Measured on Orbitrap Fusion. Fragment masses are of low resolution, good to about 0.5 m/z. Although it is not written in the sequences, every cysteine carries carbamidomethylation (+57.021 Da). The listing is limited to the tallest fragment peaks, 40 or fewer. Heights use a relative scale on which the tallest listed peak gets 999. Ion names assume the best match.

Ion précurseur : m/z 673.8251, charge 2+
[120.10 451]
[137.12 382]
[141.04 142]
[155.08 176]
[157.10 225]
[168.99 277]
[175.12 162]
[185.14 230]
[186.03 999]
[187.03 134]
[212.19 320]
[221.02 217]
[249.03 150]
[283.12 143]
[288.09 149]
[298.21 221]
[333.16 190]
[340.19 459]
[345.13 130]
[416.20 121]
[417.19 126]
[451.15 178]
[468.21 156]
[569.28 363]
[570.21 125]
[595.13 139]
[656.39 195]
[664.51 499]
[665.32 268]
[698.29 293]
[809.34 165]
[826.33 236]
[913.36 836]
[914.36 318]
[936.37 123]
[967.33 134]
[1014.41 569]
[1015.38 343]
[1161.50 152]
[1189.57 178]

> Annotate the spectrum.
mz,ion
155.08,y1 +K[Label:13C(6)15N(2)]
212.19,y2 +G
283.12,y3 +A
340.19,y4 +G
468.21,y5 +Q
569.28,y6 +T
698.29,y7 +E
826.33,y8 +Q
913.36,y9 +S
1014.41,y10 +T
1161.50,y11 +F
186.03,b2 +AN
333.16,b3 +F
137.12,y1-H2O
451.15,y5-NH3
809.34,y8-NH3
168.99,b2-NH3
416.20,b4-H2O
417.19,b4-NH3
664.51,parent-H2O++
120.10,F immonium
570.21,y6 isotope
914.36,y9 isotope
1015.38,y10 isotope

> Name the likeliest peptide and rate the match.
* ANFTSQETQGAGK[Label:13C(6)15N(2)] | 0.99